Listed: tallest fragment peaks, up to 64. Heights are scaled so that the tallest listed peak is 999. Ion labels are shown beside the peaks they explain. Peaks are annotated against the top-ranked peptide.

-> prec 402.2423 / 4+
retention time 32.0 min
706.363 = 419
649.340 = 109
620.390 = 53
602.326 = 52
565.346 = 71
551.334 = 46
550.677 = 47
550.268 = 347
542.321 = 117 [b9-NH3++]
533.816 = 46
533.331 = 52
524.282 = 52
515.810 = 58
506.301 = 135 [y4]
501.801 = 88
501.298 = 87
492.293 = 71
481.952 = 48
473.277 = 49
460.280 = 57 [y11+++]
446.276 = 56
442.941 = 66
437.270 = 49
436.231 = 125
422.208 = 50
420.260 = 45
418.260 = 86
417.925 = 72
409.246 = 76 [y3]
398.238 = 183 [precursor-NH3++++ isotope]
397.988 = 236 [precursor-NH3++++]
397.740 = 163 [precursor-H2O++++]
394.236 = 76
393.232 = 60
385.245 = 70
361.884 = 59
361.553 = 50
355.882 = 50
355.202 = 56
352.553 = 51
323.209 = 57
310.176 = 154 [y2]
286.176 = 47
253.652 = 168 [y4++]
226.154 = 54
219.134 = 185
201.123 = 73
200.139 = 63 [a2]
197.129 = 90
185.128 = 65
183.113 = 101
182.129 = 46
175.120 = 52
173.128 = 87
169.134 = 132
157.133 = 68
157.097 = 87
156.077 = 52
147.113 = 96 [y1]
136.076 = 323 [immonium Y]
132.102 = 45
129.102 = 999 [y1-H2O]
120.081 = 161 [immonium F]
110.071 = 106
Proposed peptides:
* QVFKERIKAPVYK (90%)
Modifications: none
Theoretical neutral mass: 1604.9402 Da
Error: -0.1 ppm
Explained intensity: 42%
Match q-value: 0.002
Source protein: Phenylalanine--tRNA ligase beta subunit (FARSB, Q9NSD9)
Location: 85-97
Order not shown by the fragments: Q1-V2, F3-A9

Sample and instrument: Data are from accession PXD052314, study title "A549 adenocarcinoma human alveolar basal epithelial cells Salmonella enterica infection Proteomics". Species in the dataset: Escherichia coli and Homo sapiens. Sample details: strain: A549; material: cells. Enzyme: none (no digestion step). Fragmentation by HCD; spectra measured on Orbitrap Exploris 480.